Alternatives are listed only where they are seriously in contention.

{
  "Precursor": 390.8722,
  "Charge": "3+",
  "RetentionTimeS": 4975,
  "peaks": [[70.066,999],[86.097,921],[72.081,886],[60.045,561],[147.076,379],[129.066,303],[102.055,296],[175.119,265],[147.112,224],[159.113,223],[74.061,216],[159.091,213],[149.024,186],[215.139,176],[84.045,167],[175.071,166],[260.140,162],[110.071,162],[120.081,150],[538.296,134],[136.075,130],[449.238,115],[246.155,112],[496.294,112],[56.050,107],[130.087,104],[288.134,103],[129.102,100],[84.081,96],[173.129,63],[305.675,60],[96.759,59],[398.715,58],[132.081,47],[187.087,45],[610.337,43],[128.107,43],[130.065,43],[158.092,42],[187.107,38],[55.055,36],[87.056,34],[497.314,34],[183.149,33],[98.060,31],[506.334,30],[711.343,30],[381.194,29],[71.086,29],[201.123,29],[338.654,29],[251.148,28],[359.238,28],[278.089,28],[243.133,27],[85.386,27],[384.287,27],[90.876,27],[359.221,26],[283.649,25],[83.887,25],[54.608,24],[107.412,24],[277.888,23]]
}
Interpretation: SSVTWNHLAR (confidence 0.99)
Chemical formula: C51H79N17O15
Monoisotopic mass: 1169.5942 Da
Error: +0.5 ppm
Share of listed intensity explained: 56%
Measured neutral mass: 1169.595 Da
Order not shown by the fragments: none
Explained peaks: y1 (175.119), y2 (246.155), y3 (359.238), y4 (496.294), y5 (610.337), y5(2+) (305.675), y6(2+) (398.715), y7(2+) (449.238), b2 (175.071), y1-NH3 (158.092), a1 (60.045), a2 (147.076), internal-SV-CO (159.113), internal-VT-CO (173.129), internal-SV (187.107), internal-VT (201.123), internal-HL (251.148), internal-TW-CO (260.140), internal-TW (288.134), Imm-V (72.081), Imm-T (74.061), Imm-L/I (86.097), Imm-N (87.056), Imm-H (110.071), Imm-W (159.091)

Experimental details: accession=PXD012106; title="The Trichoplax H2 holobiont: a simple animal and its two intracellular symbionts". Species of origin: Trichoplax sp. H2. The sample: material: whole animals. Protein digestion was performed with trypsin. Spectra were recorded on Q Exactive using HCD fragmentation.